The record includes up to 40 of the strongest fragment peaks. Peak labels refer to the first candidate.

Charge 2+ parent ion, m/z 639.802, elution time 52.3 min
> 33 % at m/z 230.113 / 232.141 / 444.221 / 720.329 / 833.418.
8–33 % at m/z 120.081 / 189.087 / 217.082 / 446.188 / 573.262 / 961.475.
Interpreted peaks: 720.329 y6; 232.141 y2; 833.418 y7; 444.221 y4; 230.113 int TQ; 217.082 b2; 573.262 y5; 961.475 y8; 446.188 b4; 189.087 a2; 120.081 imm F
Ranked matches:
1. TDTQIFEPDGR [secure, 99%]
Molecular formula: C54H83N15O21
Explained intensity: 100%
Bond coverage: 7 of 10
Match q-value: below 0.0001
Precursor neutral mass: 1277.589 Da
Order not shown by the fragments: T1-D2, P8-D9, G10-R11

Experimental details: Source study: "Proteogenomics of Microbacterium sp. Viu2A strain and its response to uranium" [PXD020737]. The sample was prepared from Microbacterium sp. Sample details: strain: Viu2A. The sample was digested using trypsin. The spectra were recorded on Q Exactive HF.